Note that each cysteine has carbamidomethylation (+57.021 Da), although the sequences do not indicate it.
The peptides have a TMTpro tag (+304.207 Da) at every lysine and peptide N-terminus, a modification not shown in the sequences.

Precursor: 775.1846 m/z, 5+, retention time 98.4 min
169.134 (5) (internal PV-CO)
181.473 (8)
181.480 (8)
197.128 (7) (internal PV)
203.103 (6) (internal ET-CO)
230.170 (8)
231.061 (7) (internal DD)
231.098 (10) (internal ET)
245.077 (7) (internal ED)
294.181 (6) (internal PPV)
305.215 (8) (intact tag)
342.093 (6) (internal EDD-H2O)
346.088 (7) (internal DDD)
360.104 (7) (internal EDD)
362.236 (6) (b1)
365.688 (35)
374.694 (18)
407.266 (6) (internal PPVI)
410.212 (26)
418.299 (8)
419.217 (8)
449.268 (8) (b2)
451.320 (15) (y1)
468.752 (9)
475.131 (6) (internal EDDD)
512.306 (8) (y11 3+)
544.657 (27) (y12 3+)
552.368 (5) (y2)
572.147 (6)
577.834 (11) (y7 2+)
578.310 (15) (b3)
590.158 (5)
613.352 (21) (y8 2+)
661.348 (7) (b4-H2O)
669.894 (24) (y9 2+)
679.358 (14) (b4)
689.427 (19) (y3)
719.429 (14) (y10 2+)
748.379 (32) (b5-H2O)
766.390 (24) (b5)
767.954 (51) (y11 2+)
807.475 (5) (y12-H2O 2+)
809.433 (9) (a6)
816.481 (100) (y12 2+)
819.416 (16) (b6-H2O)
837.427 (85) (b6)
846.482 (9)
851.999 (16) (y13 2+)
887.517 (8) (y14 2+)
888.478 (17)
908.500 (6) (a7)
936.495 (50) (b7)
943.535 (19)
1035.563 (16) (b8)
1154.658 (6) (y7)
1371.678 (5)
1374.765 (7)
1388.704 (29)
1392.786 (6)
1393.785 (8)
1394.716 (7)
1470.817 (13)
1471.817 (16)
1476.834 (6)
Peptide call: GSETSAVVTEEDDDDEDAAPPVIAPRPDHTK (99%)
Mods: only the fixed ones | Chemical formula: C151[13C]14H261N39[15N]4O63 | Error: -0.7 ppm | Intensity explained: 72% | Backbone bonds with an ion: 19 of 30 | Protein match: Serine/threonine-protein kinase PAK 2 (Pak2, Q8CIN4) | Species: Mus musculus | Neutral mass: 3870.887 Da | Residues whose order the peaks leave open: T9-D17, P25-D28

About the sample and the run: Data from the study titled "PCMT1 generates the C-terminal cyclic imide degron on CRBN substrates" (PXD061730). Organisms in this study: Homo sapiens and Mus musculus. Sample conditions: run type: fraction series; material: hippocampus; tmt channels: wild type and Crbn knockout mice (4 each); fraction: 7. The digesting enzyme was trypsin. The instrument in this experiment was Orbitrap Eclipse; ions were fragmented by HCD.